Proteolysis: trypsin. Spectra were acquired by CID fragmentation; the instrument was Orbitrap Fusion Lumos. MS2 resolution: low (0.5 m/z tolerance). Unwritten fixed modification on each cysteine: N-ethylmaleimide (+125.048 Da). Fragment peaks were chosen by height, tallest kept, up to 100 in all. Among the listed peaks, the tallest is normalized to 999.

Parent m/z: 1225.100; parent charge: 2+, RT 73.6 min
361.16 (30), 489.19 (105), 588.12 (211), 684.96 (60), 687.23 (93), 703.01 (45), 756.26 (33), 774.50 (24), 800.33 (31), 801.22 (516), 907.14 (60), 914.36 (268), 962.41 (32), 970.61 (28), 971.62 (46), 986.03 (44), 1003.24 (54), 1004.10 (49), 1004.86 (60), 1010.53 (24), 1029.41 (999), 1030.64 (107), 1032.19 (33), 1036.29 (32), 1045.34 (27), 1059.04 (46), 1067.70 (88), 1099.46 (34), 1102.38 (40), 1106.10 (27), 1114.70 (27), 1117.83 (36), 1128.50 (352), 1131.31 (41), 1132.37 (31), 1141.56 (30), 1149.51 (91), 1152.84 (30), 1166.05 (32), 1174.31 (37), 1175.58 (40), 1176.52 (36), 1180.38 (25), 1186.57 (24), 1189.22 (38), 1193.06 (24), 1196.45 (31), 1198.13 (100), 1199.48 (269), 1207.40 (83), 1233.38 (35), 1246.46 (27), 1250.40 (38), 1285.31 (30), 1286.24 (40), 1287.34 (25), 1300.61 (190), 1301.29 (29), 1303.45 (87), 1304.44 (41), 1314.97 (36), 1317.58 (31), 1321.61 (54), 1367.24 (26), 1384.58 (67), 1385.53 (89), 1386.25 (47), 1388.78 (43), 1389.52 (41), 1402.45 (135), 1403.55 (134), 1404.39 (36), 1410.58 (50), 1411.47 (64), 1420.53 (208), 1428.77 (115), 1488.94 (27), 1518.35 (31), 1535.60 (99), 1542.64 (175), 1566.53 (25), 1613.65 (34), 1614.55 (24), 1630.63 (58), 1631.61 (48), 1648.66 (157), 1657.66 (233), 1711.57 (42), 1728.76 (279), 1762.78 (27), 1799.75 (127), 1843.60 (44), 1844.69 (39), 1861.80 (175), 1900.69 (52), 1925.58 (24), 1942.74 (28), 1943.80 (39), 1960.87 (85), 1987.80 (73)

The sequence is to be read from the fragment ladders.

Since the precursor at m/z 1225.100 has charge 2+, its neutral mass is 2448.185 Da.

Start at 19.018 (water plus a proton) and follow the y series from the C-terminus:
y(n) 361.16: +342.14 = a gap (could be C(+125.05) + N, or R + W, in either order)
y(n) 489.19: +128.03 = K/Q
y(n) 588.12: +98.93 = V
y(n) 687.23: +99.11 = V
y(n) 801.22: +113.99 = N
y(n) 914.36: +113.14 = L/I
y(n) 1029.41: +115.05 = D
y(n) 1128.50: +99.09 = V
y(n) 1199.48: +70.98 = A
y(n) 1300.61: +101.13 = T
y(n) 1428.77: +128.16 = K/Q
y(n) 1542.64: +113.87 = N
y(n) 1657.66: +115.02 = D
y(n) 1728.76: +71.10 = A
y(n) 1799.75: +70.99 = A
y(n) 1987.80: +188.05 = a gap (could be G + M, or S + T, in either order)
Spacing between the final y ion and MH+: 461.39 = a gap of unknown composition

Start at 1.007 (a proton) and follow the b series from the N-terminus:
b(n) 1149.51: +1148.50 = a gap of unknown composition
b(n) 1250.40: +100.89 = T
b(n) 1321.61: +71.21 = A
b(n) 1420.53: +98.92 = V
b(n) 1535.60: +115.07 = D
b(n) 1648.66: +113.06 = L/I
b(n) 1762.78: +114.12 = N
b(n) 1861.80: +99.02 = V
b(n) 1960.87: +99.07 = V

Combined: <gap 461.39><gap 188.05>AADN(K/Q)TAVDLNVV(K/Q)<gap 342.14>. These steps give only the mass of each gap. Any L could be I.

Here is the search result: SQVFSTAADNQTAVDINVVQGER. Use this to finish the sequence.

SQVF weighs 461.227, for the gap of 461.39.
ST weighs 188.080, for the gap of 188.05.
GER weighs 342.165, for the gap of 342.14.
Calculated mass 2448.188 Da; observed 2448.185 Da.

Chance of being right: 99%
Marked peaks: 361.16 y3 | 489.19 y4 | 588.12 y5 | 687.23 y6 | 801.22 y7 | 914.36 y8 | 1029.41 y9 | 1128.50 y10 | 1199.48 y11 | 1300.61 y12 | 1428.77 y13 | 1542.64 y14 | 1657.66 y15 | 1728.76 y16 | 1799.75 y17 | 1987.80 y19 | 1149.51 b11 | 1250.40 b12 | 1321.61 b13 | 1420.53 b14 | 1535.60 b15 | 1648.66 b16 | 1762.78 b17 | 1861.80 b18 | 1960.87 b19 | 1410.58 y13-H2O | 1003.24 b10-H2O | 1131.31 b11-H2O | 1233.38 b12-NH3 | 1303.45 b13-H2O | 1402.45 b14-H2O | 1630.63 b16-H2O | 1942.74 b19-H2O | 1943.80 b19-NH3